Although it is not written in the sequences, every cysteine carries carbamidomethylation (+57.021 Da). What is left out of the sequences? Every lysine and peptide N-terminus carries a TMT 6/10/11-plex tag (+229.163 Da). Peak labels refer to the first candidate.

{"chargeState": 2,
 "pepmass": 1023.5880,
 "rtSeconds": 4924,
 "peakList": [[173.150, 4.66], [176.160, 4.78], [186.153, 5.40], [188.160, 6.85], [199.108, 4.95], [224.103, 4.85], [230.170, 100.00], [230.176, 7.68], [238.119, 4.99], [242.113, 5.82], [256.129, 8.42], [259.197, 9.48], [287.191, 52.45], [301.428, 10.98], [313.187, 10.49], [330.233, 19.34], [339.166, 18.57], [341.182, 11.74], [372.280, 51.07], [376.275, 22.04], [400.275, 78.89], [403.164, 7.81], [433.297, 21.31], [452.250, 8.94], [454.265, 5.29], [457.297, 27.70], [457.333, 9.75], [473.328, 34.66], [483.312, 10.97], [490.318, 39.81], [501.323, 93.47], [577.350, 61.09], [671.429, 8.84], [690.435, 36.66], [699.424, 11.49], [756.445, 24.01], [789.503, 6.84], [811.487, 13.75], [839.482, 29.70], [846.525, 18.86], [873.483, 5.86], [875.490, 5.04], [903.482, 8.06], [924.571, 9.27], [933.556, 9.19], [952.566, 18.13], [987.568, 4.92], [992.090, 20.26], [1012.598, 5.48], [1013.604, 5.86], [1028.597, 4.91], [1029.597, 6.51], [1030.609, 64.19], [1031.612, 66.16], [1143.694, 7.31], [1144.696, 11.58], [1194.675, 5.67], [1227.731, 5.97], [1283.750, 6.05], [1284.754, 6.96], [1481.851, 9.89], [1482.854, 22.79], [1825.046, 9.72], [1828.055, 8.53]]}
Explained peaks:
mz,ion
376.275,y1 +K
433.297,y2 +G
490.318,y3 +G
577.350,y4 +S
690.435,y5 +L
789.503,y6 +V
846.525,y7 +G
933.556,y8 +S
1030.609,y9 +P
1143.694,y10 +L
287.191,b1 +G
400.275,b2 +L
501.323,b3 +T
699.424,b5 +PT
756.445,b6 +G
903.482,b7 +M(ox)
1012.598,y9-H2O
1283.750,y12-CH4SO
1481.851,y14-CH4SO
483.312,b3-H2O
839.482,b7-CH4SO
952.566,b8-CH4SO
259.197,a1
372.280,a2
473.328,a3
671.429,a5
875.490,a7
199.108,int. TP
224.103,int. PSG-H2O
238.119,int. PTG-H2O
242.113,int. PSG
256.129,int. PTG
341.182,int. PSGV
403.164,int. PTGM(ox)
454.265,int. PSGVL
230.170,intact tag
1013.604,y9-H2O 13C
1031.612,y9 13C
1284.754,y12-CH4SO 13C
Best hit: GLTPTGM(ox)LPSGVLSGGK
Conf.: confident, 99%
Chemical formula: C84[13C]8H158N20[15N]2O27S
Theoretical neutral mass: 2045.1597 Da
Matched intensity: 79%
Backbone bonds with an ion: 15 of 16
Source protein: Protein phosphatase 3 catalytic subunit alpha (Ppp3ca, P63328)
Location: 425-441
Protein's organism: Mus musculus
Residues the ladder does not order: P4-T5

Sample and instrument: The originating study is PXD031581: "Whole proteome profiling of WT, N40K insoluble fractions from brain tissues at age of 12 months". The biological source of the sample is Mus musculus. Enzyme used for proteolysis: trypsin. Mass spectrometer Q Exactive HF, fragmentation HCD.